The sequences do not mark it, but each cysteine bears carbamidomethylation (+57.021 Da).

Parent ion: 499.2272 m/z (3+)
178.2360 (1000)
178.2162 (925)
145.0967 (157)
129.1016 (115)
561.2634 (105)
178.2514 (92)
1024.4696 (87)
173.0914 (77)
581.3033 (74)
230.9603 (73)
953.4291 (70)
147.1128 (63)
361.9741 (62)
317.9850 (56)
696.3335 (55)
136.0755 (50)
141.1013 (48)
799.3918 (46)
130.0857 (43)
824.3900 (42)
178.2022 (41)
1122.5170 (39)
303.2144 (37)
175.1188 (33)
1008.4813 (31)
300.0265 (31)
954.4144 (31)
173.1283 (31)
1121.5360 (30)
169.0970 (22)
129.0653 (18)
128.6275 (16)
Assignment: TASDPAEQDYDRK (99%)
Modified residues: none | Calculated monoisotopic mass: 1494.6587 Da | Bond coverage: 9 of 12
Annotated peaks: y1 = 147.11, y2 = 303.21, y4 = 581.30, y5 = 696.33, y6 = 824.39, y7 = 953.43, y8 = 1024.47, y9 = 1121.54, y9²⁺ = 561.26, b2 = 173.09, y1-H2O = 129.10, y1-NH3 = 130.09, a2 = 145.10, imm(Y) = 136.08

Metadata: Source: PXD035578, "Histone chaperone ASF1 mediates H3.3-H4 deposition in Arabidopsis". The specimen is from Arabidopsis thaliana. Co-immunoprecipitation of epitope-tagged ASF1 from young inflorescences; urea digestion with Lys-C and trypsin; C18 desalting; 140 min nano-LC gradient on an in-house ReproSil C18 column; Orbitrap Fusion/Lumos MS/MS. Experimental condition: strain: Col-0; method: IP-MS, 140 min gradient, Orbitrap. The peptides result from digestion with trypsin. Fragmentation | HCD.